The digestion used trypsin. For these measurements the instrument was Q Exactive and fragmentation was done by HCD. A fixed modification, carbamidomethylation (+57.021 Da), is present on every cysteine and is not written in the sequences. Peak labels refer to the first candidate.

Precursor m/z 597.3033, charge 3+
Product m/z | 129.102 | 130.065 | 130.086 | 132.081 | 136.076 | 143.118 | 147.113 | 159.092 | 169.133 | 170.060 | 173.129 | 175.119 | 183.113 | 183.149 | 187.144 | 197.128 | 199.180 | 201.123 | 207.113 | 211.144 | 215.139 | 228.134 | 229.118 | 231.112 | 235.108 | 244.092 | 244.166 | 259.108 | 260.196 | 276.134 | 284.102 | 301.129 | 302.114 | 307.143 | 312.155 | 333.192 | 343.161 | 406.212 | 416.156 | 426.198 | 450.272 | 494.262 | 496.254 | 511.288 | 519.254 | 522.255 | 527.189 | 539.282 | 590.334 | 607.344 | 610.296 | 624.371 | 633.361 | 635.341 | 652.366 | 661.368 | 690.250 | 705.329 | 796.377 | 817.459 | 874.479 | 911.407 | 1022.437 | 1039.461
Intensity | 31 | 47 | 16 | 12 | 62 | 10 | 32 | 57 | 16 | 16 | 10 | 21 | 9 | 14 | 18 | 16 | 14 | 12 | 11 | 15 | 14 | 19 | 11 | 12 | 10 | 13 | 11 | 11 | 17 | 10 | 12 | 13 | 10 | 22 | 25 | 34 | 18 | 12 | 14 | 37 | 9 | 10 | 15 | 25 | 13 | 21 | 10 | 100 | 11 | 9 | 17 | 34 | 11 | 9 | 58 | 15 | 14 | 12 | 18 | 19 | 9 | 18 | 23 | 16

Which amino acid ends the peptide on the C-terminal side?
K (lysine).

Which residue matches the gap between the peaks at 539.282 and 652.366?
The match is leucine or isoleucine (L/I): gap 113.084, residue mass 113.084.

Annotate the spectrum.
y1-H2O at 129.102; y1-NH3 at 130.086; imm(Y) at 136.076; y1 at 147.113; imm(W) at 159.092; int. PV-CO at 169.133; a2 at 183.149; int. PV at 197.128; b2 at 211.144; int. NI at 228.134; int. QD at 244.092; int. WN at 301.129; int. DW at 302.114; int. PVD at 312.155; y2 at 333.192; int. DNI at 343.161; int. DWN at 416.156; int. PVDN at 426.198; y3 at 496.254; a5 at 511.288; b5-NH3 at 522.255; b5 at 539.282; y4 at 610.296; a6 at 624.371; b6-NH3 at 635.341; b6 at 652.366; y5 at 796.377; y6 at 911.407; y7-NH3 at 1022.437; y7 at 1039.461

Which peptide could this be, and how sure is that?
1) IPVDNIVQDWNYWK 99%

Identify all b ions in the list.
b2, b5 and b6.

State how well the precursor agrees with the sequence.
Calculated m/z: 597.3018; error: +2.5 ppm.